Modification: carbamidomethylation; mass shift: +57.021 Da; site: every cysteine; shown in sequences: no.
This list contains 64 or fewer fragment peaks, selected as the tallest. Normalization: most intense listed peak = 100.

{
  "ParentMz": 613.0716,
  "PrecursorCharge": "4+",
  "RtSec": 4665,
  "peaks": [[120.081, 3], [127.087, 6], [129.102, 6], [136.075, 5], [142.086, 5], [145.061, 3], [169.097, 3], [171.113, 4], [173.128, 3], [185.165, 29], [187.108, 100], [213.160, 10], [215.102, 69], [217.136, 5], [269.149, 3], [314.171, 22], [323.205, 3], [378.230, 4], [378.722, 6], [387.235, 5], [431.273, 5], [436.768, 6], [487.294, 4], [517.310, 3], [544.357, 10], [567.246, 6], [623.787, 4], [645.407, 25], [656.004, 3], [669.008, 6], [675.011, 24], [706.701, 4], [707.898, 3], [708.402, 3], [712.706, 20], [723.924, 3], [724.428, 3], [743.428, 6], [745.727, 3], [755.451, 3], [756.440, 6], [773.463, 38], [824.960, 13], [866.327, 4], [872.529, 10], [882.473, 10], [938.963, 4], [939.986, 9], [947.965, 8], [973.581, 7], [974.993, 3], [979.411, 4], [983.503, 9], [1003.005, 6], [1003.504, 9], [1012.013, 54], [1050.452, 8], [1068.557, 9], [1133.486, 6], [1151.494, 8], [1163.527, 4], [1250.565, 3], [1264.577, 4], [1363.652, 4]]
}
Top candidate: DVVLGSDDYGRDLATVQTLQRK
Reliability: near certain
Other contenders: none in contention
PTMs: none
Chemical formula: C104H173N31O37
Mass error: -1.5 ppm
Explained intensity: 82%
Bond coverage: 14 of 21
Protein: Spectrin alpha chain isoform X1 (LOC113494614, A0A7E5VKL6)
Organism: Trichoplusia ni
Observed mass: 2448.257 Da
Order not fixed by the main ion series: D1-V2, G10-A14, Q20-K22
Assigned peaks: a2 at 187.108, b2 at 215.102, y18++ at 1012.013, y6 at 773.463, VL-CO internal at 185.165, y5 at 645.407, y18+++ at 675.011, b3 at 314.171, y19+++ at 712.706, y14++ at 824.960, y4 at 544.357, y15++ at 882.473, VL internal at 213.160, y7 at 872.529, y17++ at 983.503, y18-NH3++ at 1003.504, y19++ at 1068.557, y16++ at 939.986, y8 at 973.581, y6-NH3++ at 378.722, y1-H2O at 129.102, y13++ at 743.428, y7++ at 436.768, y6-NH3 at 756.440, y18-H2O++ at 1003.005, y6++ at 387.235, imm(Y) at 136.075, y3 at 431.273, LG internal at 171.113, y6-H2O++ at 378.230, y8++ at 487.294, y20+++ at 745.727, y6-H2O at 755.451, y17+++ at 656.004, y17-NH3++ at 974.993, y5++ at 323.205, GS internal at 145.061

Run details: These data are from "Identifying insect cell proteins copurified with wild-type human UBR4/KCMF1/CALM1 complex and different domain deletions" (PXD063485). This one is from Trichoplusia ni. Conditions of this sample: strain: High Five cells; material: purified recombinant human UBR4/KCMF1/CALM1 complex with copurified insect proteins; extract: HisTrap affinity and size-exclusion purification. Protease for the digest: trypsin. Measured on Orbitrap Exploris 480 (HCD).